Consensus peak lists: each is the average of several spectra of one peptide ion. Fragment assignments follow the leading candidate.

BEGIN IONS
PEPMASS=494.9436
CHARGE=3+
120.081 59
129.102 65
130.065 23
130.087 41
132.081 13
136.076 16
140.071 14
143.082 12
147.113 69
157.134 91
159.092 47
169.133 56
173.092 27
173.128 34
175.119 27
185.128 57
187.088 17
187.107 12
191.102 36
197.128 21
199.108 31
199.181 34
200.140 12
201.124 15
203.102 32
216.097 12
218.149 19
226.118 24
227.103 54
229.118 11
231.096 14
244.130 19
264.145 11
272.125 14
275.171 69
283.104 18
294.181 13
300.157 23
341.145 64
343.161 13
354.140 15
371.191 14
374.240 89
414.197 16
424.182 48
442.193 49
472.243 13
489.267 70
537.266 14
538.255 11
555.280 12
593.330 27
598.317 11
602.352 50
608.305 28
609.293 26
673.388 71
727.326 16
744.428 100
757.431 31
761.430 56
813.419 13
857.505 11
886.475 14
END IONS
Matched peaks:
mz,ion
147.113,y1 +K
218.149,y2 +A
275.171,y3 +G
374.240,y4 +V
489.267,y5 +D
602.352,y6 +I
673.388,y7 +A
744.428,y8 +A
857.505,y9 +L
185.128,b2 +LA
129.102,y1-H2O
130.087,y1-NH3
200.140,y2-H2O
201.124,y2-NH3
472.243,y5-NH3
608.305,b6-H2O
609.293,b6-NH3
157.134,a2
143.082,int AA
199.108,int PE-CO
216.097,int NT
227.103,int PE
229.118,int ID
272.125,int DVG
300.157,int AID
341.145,int PEN
343.161,int DVGA
371.191,int AAID
442.193,int PENT
555.280,int PENTL
Best match: LAPENTLAAIDVGAK, 0.99
Modified residues: none; Molecular formula: C65H111N17O22; Intensity explained: 59%; Bonds covered: 10 of 14; Residues whose order the peaks leave open: L1-A2, P3-T6

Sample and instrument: Taxonomy: Escherichia coli. Precursors were fragmented using HCD.